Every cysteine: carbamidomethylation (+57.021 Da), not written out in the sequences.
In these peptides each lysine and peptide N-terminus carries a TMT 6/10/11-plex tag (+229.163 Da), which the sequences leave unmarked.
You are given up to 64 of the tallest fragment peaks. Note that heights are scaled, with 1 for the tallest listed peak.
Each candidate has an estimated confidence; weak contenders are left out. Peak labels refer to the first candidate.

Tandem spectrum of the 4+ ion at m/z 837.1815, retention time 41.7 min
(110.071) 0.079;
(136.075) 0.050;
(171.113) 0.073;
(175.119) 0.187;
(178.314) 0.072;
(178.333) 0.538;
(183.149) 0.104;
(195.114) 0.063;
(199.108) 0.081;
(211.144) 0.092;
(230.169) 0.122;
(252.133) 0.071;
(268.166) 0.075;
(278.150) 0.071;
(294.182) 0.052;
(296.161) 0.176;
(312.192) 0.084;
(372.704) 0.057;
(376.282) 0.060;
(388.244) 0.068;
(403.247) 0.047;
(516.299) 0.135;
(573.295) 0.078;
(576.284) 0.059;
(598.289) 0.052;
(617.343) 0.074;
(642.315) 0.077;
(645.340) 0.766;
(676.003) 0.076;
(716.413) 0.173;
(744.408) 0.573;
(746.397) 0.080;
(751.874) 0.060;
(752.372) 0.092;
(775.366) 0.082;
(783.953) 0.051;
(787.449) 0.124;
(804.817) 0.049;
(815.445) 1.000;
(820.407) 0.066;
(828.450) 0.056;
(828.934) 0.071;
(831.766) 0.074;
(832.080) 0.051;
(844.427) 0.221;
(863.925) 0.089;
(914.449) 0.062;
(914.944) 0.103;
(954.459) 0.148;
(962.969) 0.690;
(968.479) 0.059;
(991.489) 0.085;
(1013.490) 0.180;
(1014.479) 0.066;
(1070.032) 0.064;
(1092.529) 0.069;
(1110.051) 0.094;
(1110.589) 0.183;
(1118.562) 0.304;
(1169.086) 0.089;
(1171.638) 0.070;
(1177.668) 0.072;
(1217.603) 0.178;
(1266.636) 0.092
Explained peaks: [(175.12, "y1 +R"), (775.37, "y7"), (751.87, "y14++"), (820.41, "y15++ +H"), (863.93, "y16++ +S"), (576.28, "y16+++"), (914.45, "y17++ +T"), (962.97, "y18++ +P"), (642.32, "y18+++"), (1013.49, "y19++ +T"), (676.00, "y19+++"), (1070.03, "y20++ +L"), (1118.56, "y21++ +P"), (1169.09, "y22++ +T"), (1217.60, "y23++ +P"), (844.43, "y24+++ +P"), (388.24, "b2 +GT"), (516.30, "b3 +Q"), (645.34, "b4 +E"), (744.41, "b5 +V"), (815.45, "b6 +A"), (1110.59, "b9 +PPT"), (954.46, "y18-NH3++"), (1110.05, "y21-NH3++"), (617.34, "a4"), (716.41, "a5"), (787.45, "a6"), (171.11, "VA internal"), (183.15, "PL-CO internal"), (195.11, "PP internal"), (199.11, "PT internal"), (211.14, "PL internal"), (268.17, "VAP internal"), (278.15, "PPT-H2O internal"), (294.18, "TPL-H2O internal"), (296.16, "PPT internal"), (312.19, "TPL internal"), (110.07, "imm(H)"), (230.17, "tag ion"), (752.37, "y14++ isotope"), (914.94, "y17++ isotope")]
Best candidate: GTQEVAPPTPLTPTSHTANTSPRPVSGMER 99%
Formula: C139[13C]4H234N41[15N]O48S
Calculated mass: 3344.6986 Da
Error: -0.5 ppm
Explained intensity: 78%
Cleavages seen: 17 of 29
Protein's organism: Homo sapiens

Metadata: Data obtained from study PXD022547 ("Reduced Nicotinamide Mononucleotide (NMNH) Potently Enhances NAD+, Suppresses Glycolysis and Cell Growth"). Sample organism: Homo sapiens. The sample: material: cultured cells. Protease for the digest: trypsin. Peptides were fragmented with HCD and the spectra were recorded on Orbitrap Fusion Lumos.